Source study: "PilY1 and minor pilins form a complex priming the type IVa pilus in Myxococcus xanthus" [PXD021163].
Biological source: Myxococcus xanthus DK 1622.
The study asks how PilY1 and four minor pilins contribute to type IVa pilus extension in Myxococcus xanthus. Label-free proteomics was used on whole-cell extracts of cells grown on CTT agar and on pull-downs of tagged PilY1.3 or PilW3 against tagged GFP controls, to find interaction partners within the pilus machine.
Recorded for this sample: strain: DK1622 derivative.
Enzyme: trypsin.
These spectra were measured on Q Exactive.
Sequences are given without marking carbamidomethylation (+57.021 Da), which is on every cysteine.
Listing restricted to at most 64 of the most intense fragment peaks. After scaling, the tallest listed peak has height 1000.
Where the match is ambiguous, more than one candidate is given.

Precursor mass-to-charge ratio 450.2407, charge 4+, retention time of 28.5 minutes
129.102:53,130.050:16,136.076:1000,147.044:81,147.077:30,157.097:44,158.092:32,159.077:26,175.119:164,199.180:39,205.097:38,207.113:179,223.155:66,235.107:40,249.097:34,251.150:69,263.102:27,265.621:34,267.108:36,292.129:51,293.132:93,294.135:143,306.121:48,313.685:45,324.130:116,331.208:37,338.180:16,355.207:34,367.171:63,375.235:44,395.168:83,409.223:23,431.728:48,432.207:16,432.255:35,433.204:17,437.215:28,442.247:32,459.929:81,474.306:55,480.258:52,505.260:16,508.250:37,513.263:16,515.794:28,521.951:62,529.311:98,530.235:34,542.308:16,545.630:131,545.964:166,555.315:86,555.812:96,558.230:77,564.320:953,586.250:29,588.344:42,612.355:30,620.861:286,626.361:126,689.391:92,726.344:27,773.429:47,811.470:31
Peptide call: YAGEHLPTRFPPTGVR
Certainty: tentative
Other candidates: YAGEHIPTRFPPTGVR (tentative)
Neutral mass: 1796.934 Da
Peak identities, assuming the first: y1 = 175.119; y3 = 331.208; y4 = 432.255; y5 = 529.311; y6 = 626.361; y6^2 = 313.685; y7 = 773.429; y9^2 = 515.794; y10^2 = 564.320; y11^2 = 620.861; y12^2 = 689.391; y12^3 = 459.929; y14^3 = 521.951; y15^3 = 545.630; b2 = 235.107; b3 = 292.129; b5 = 558.230; b9^2 = 513.263; y1-17 = 158.092; y10-18^2 = 555.315; a2 = 207.113; a5 = 530.235; internal GV-28 = 129.102; internal GV = 157.097; internal TG = 159.077; internal HL-28 = 223.155; internal EH-18 = 249.097; internal HL = 251.150; internal EH = 267.108; internal GEH-18 = 306.121; internal GEH = 324.130; internal PTR = 355.207; internal AGEH = 395.168; internal GEHL = 437.215; imm(Y) = 136.076; y15^3 iso1 = 545.964; y10-18^2 iso1 = 555.812